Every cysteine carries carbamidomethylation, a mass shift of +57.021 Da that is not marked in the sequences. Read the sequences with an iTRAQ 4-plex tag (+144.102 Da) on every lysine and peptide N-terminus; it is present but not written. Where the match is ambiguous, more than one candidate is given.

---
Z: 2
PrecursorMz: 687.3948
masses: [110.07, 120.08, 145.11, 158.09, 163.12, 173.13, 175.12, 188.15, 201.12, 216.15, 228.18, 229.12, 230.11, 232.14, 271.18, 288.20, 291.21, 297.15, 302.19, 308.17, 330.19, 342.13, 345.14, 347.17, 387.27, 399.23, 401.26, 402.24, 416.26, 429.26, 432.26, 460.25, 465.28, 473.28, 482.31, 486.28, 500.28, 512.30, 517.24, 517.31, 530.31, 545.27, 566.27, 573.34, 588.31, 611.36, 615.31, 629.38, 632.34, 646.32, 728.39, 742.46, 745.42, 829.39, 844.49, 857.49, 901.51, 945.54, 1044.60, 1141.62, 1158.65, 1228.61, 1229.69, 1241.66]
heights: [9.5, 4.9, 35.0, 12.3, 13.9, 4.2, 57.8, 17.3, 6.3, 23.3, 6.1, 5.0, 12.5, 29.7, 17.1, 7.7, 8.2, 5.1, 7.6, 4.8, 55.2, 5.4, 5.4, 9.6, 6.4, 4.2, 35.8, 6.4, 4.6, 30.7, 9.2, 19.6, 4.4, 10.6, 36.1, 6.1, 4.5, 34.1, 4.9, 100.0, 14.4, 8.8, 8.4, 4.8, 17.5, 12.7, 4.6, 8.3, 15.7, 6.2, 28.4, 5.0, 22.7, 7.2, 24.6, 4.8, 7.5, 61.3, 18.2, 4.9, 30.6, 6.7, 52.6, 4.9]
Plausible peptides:
1) ANVTVLDTQIR - near certain, 99%
Calculated monoisotopic mass: 1372.7796 Da; Precursor mass error: -3.3 ppm; Explained intensity: 69%; Organism: Mus musculus; Observed mass: 1372.775 Da; Order taken from the database: none
Peak labels: cleaved tag = 145.11; y1-NH3 = 158.09; int VT-CO = 173.13; y1 = 175.12; a1 = 188.15; int VT = 201.12; b1 = 216.15; int LD = 229.12; int TQ = 230.11; y2-NH3 = 271.18; y2 = 288.20; a2 = 302.19; b2 = 330.19; int DTQ = 345.14; y3-NH3 = 399.23; a3 = 401.26; y3 = 416.26; b3 = 429.26; y4-NH3 = 500.28; b4-H2O = 512.30; y4 = 517.31; b4 = 530.31; b5-H2O = 611.36; y5-NH3 = 615.31; b5 = 629.38; y5 = 632.34; y6-NH3 = 728.39; b6 = 742.46; y6 = 745.42; y7 = 844.49; b7 = 857.49; y8 = 945.54; y9 = 1044.60; y10-NH3 = 1141.62; y10 = 1158.65

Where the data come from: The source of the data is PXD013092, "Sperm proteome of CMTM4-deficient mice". Sample: Mus musculus. Sample details: material: sperm; itraq mix: Cmtm4 knockout and wild type. Enzyme used for proteolysis: trypsin. Tandem mass spectra were obtained on Q Exactive.